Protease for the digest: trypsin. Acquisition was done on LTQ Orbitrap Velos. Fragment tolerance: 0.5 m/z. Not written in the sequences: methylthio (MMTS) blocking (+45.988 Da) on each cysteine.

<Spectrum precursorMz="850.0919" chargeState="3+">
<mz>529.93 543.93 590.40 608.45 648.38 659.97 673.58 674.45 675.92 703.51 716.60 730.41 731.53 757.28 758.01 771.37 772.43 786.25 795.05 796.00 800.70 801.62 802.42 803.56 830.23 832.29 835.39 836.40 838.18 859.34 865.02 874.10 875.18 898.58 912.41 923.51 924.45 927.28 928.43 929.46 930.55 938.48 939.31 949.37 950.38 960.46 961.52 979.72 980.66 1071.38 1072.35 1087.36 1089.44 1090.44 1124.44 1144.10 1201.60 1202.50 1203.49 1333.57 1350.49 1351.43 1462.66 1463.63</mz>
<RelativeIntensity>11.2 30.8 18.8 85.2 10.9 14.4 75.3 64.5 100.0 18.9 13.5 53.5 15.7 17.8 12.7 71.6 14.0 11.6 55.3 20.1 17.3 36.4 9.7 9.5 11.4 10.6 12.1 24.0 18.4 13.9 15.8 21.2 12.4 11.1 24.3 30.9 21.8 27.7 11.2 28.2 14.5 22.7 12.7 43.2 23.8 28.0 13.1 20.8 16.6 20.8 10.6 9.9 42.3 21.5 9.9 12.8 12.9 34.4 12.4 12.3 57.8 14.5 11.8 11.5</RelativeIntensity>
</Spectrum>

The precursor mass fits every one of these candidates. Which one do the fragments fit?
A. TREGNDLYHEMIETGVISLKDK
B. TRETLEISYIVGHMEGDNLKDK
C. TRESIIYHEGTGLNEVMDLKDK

Chosen: A (TREGNDLYHEMIETGVISLKDK).

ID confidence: firm
Peak annotations: 543.93 is b9++ | 590.40 is y5 | 608.45 is b10++ | 673.58 is b11++ | 703.51 is y6 | 730.41 is b12++ | 786.25 is b7 | 795.05 is b13++ | 800.70 is y14++ | 801.62 is b21+++ | 836.40 is b14-H2O++ | 859.34 is y8 | 865.02 is b15-H2O++ | 874.10 is b15++ | 923.51 is b16++ | 938.48 is y16++ | 949.37 is b8 | 950.38 is b8 isotope | 960.46 is y9 | 961.52 is y9 isotope | 1089.44 is y10 | 1090.44 is y10 isotope | 1144.10 is b20++ | 1201.60 is b21++ | 1202.50 is y11 | 1203.49 is y11 isotope | 1333.57 is y12 | 1462.66 is y13 | 1463.63 is y13 isotope